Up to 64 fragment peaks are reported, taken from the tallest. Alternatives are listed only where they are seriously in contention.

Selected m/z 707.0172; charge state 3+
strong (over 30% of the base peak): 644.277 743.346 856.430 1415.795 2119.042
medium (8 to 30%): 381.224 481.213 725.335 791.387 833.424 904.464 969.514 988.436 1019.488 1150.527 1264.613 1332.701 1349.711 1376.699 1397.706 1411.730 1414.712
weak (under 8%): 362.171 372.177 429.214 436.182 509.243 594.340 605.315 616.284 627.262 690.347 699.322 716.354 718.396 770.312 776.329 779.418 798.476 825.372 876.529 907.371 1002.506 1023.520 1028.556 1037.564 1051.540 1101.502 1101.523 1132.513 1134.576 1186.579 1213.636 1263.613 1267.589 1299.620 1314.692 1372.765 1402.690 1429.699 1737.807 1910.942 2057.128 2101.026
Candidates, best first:
  HATGNYVIIMDADLSHHPK | 0.99
Formula: C93H143N27O28S; Bond coverage: 12 of 18; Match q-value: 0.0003; From protein: Dolichol-phosphate mannosyltransferase subunit 1 (Dpm1, O70152); Measured neutral mass: 2118.030 Da
Assigned peaks:
ion	m/z
y3	381.224
y5	605.315
y6	718.396
y7	833.424
y8	904.464
y9	1019.488
y10	1150.527
y11	1263.613
y12	1376.699
y17	1910.942
b5	481.213
b6	644.277
b7	743.346
b7²⁺	372.177
b8	856.430
b9	969.514
y10-H2O	1132.513
b7-H2O	725.335
a6	616.284
prec	2119.042
internal TGNY	436.182
y11 13C	1264.613

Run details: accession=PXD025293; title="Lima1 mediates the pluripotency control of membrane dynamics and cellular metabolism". The sample was sourced from Mus musculus. Protease used: trypsin. Which instrument? timsTOF Pro. Fragment peaks have been charge-reduced to 1+ wherever their charge could be determined.